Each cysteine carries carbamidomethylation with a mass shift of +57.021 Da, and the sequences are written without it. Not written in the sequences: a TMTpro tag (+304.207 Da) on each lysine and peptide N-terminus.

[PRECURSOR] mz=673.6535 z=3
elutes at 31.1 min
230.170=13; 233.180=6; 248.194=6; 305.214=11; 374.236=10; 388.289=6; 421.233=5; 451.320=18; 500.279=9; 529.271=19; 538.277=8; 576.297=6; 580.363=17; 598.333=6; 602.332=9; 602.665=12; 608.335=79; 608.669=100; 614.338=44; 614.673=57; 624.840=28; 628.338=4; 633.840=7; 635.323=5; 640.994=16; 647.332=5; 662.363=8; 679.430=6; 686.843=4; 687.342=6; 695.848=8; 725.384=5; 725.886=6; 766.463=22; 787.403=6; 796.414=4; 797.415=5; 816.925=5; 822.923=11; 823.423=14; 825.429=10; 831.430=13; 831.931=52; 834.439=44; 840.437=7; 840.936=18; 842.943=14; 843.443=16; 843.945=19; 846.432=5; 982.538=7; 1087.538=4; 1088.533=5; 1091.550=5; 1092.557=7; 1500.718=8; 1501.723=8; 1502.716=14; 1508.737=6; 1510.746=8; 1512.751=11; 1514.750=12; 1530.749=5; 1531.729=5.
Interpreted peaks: 305.214 is tag ion; 451.320 is y1; 580.363 is y2; 598.333 is y8(2+); 640.994 is precursor-H3PO4(3+); 662.363 is y9(2+); 679.430 is y3; 725.384 is y11-H3PO4(2+); 725.886 is y11-H3PO4(2+) isotope; 766.463 is y4; 982.538 is y6
Candidates, best first: {"S[Phospho]GS[Phospho]QGRTDSVEK": "90%"}
PTMs: phosphorylation on S1 and phosphorylation on S3; Calculated mass: 2017.9368 Da; Matched intensity: 13%; Cleavages seen: 7 of 11; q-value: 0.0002; Protein: Pre-mRNA-splicing factor 38B (PRPF38B, Q5VTL8); Taxon: Homo sapiens; Observed mass: 2017.939 Da

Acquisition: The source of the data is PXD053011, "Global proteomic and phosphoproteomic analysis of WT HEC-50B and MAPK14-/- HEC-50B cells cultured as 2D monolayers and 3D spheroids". This one is from Homo sapiens. The sample: strain: HEC-50B; material: cells; time: 12 days culture; extract: phosphopeptides (Fe-NTA enrichment); mixed conditions: wild type and MAPK14 knockout, 2D monolayer and 3D spheroid; fraction: 4. Proteolytic enzyme: trypsin. The peptide ions were fragmented by HCD; the mass spectrometer was Orbitrap Exploris 480.